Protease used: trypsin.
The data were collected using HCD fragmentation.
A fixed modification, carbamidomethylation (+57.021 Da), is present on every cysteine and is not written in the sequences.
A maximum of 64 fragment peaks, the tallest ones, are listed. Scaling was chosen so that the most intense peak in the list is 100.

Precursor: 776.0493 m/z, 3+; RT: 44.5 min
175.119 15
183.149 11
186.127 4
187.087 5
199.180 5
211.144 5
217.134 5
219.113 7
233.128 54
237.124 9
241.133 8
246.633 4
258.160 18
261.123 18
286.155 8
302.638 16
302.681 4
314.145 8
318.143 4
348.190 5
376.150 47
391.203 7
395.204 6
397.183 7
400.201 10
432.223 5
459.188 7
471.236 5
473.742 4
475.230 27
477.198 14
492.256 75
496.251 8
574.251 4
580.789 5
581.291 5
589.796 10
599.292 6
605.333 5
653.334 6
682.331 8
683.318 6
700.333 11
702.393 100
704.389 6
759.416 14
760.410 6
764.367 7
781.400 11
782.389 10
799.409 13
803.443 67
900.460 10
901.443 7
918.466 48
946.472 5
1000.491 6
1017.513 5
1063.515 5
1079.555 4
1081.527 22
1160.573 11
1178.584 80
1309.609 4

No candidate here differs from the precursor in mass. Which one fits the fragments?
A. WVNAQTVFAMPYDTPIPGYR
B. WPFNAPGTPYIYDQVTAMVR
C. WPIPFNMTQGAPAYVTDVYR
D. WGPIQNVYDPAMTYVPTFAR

A (WVNAQTVFAMPYDTPIPGYR).

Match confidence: secure
Peaks accounted for: y6+ = 702.393; y10+ = 1178.584; y4+ = 492.256; y7+ = 803.443; int(PY-CO) = 233.128; y8+ = 918.466; int(PYD) = 376.150; y4-NH3+ = 475.230; y9+ = 1081.527; a2+ = 258.160; int(PY) = 261.123; y1+ = 175.119; int(PYDT) = 477.198; b7+ = 799.409; int(PI-CO) = 183.149; b7-H2O+ = 781.400; b6+ = 700.333; y10-H2O+ = 1160.573; y8-H2O+ = 900.460; b7-NH3+ = 782.389; b3+ = 400.201; y10++ = 589.796; b6-H2O+ = 682.331; b2+ = 286.155; int(NAQ) = 314.145; int(FA) = 219.113; y8-NH3+ = 901.443; y13++ = 764.367; b6-NH3+ = 683.318; b5+ = 599.292; y3+ = 395.204; b9-NH3+ = 1000.491; b9+ = 1017.513; b5-H2O+ = 581.291; int(PI) = 211.144; b8+ = 946.472; y5+ = 605.333; y9-H2O+ = 1063.515; int(TVF) = 348.190; b4+ = 471.236; y10-H2O++ = 580.789; int(PYDTP) = 574.251; y4++ = 246.633; y11+ = 1309.609; int(PGY) = 318.143